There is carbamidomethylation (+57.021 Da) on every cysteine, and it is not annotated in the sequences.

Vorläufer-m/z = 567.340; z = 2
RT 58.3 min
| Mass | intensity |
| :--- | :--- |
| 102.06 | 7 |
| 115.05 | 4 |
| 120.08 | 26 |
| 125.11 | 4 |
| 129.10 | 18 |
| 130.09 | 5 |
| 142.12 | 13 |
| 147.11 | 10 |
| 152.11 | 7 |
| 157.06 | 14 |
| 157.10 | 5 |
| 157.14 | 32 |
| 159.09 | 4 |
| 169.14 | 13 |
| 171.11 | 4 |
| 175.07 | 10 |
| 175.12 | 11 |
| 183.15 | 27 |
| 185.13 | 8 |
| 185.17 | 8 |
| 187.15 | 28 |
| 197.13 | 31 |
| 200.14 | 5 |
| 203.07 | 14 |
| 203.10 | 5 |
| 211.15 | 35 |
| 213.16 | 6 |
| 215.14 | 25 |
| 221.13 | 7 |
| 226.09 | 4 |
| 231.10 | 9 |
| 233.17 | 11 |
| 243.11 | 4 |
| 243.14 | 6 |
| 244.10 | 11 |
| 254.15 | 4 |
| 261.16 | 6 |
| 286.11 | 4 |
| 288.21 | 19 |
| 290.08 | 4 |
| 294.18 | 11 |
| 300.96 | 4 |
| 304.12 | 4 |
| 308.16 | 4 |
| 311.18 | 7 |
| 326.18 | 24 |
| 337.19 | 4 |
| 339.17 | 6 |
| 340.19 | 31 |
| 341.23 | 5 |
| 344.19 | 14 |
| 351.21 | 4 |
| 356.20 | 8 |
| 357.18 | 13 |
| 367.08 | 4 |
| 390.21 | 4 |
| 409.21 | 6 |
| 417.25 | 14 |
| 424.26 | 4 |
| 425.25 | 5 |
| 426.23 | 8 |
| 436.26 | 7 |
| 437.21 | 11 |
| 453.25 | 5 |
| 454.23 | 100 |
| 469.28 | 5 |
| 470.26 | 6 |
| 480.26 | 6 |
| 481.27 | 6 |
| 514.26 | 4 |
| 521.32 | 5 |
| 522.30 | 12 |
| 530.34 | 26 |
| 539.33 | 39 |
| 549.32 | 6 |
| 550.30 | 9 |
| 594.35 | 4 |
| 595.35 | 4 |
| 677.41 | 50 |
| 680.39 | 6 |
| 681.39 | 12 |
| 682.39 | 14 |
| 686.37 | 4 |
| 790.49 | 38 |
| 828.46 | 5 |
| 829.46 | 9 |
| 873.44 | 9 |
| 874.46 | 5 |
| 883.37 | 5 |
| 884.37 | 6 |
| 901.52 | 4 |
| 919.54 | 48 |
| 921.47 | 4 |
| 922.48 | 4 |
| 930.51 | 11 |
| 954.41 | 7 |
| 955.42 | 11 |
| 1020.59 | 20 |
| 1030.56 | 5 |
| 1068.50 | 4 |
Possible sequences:
* LTELFLELR | almost certain
Modifications: none
Bonds covered: 8 of 8
Precursor neutral mass: 1132.665 Da
Order taken from the database: none
Peak annotations:
102.06,imm. E
120.08,imm. F
175.12,y1
187.15,a2
197.13,b2-H2O
215.14,b2
288.21,y2
326.18,b3-H2O
344.19,b3
390.21,internal ELF
417.25,y3
530.34,y4
677.41,y5
790.49,y6
828.46,b7-H2O
901.52,y7-H2O
919.54,y7
1020.59,y8

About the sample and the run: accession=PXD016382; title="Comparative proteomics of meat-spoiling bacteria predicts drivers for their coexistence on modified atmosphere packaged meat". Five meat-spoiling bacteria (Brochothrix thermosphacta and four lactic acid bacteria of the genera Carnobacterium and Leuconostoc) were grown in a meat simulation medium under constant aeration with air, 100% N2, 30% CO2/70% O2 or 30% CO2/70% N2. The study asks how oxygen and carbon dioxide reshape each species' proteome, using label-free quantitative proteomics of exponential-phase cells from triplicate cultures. The sample: material: bacterial cells; medium: meat simulation medium; time: exponential growth phase. Protease: trypsin. MS instrument: Q Exactive HF-X | fragmentation: HCD.